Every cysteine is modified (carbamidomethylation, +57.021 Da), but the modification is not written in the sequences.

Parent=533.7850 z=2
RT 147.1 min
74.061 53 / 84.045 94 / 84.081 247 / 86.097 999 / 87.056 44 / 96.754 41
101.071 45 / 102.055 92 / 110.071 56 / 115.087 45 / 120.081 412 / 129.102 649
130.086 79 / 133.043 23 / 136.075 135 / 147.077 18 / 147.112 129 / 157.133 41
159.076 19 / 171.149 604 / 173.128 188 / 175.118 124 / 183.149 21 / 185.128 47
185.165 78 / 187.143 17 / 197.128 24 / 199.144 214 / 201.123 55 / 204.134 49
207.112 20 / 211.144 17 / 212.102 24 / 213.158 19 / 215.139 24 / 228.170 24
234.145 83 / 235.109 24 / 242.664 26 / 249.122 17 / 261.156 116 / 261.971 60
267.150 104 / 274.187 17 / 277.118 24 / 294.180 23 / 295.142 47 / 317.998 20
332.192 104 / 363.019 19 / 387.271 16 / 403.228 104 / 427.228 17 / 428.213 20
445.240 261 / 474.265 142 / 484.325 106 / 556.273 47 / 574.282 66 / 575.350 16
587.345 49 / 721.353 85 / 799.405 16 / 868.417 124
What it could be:
1. VVFFEPNSK - 0.90
PTMs: none
Calculated mass: 1065.5495 Da
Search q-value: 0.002
Source protein: pantothenate kinase (TRIADDRAFT_61521, B3SB80)
Residues: 10-18
Residues the ladder does not order: P6-N7
Fragment matches:
m/z 147.112: y1
m/z 234.145: y2
m/z 445.240: y4
m/z 574.282: y5
m/z 721.353: y6
m/z 868.417: y7
m/z 199.144: b2
m/z 129.102: y1-H2O
m/z 130.086: y1-NH3
m/z 427.228: y4-H2O
m/z 428.213: y4-NH3
m/z 556.273: y5-H2O
m/z 171.149: a2
m/z 84.045: imm(E-H2O)
m/z 84.081: imm(K-NH3)
m/z 87.056: imm(N)
m/z 102.055: imm(E)
m/z 120.081: imm(F)

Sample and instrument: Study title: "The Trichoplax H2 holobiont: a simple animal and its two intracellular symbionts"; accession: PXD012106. Sample organism: Trichoplax sp. H2. Sample details: material: whole animals. The peptides result from digestion with trypsin. Recorded with HCD fragmentation (instrument: Q Exactive).